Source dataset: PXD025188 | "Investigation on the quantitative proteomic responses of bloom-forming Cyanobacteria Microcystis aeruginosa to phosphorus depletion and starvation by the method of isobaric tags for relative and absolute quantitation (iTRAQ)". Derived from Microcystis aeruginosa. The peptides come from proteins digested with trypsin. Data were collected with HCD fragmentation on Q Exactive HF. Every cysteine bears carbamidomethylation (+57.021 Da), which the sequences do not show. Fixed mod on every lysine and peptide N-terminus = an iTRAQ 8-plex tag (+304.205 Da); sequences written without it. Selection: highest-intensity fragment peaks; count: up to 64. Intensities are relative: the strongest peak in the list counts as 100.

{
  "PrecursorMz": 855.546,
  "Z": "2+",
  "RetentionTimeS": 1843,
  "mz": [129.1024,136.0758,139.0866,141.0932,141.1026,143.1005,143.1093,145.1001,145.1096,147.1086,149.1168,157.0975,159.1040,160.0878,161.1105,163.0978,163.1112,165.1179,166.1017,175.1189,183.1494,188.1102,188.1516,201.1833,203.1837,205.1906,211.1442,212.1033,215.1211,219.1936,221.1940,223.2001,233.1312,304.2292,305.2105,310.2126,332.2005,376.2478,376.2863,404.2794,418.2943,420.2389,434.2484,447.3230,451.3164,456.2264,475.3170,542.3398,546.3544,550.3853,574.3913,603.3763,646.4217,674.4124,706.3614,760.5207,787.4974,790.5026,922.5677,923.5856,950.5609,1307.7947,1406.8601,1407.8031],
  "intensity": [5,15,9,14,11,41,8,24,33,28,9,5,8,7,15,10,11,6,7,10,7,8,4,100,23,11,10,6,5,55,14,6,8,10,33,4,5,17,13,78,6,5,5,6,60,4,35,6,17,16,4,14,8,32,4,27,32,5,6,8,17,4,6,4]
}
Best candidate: VAAGALYPIVK, 0.99
Mods: only the fixed ones; Monoisotopic mass: 1709.0701 Da; Share of listed intensity explained: 41%; Backbone bonds with an ion: 9 of 10; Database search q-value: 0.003; Species: Microcystis aeruginosa; Precursor neutral mass: 1709.077 Da; Specificity: one end was not made by the enzyme
Labelled peaks:
404.2794 b1
451.3164 y1
475.3170 b2
305.2105 tag ion
674.4124 b5
787.4974 b6
760.5207 y4
950.5609 b7
546.3544 b3
550.3853 y2
136.0758 immonium Y
603.3763 b4
376.2863 a1
646.4217 a5
923.5856 y5
922.5677 a7
447.3230 a2
310.2126 internal PIV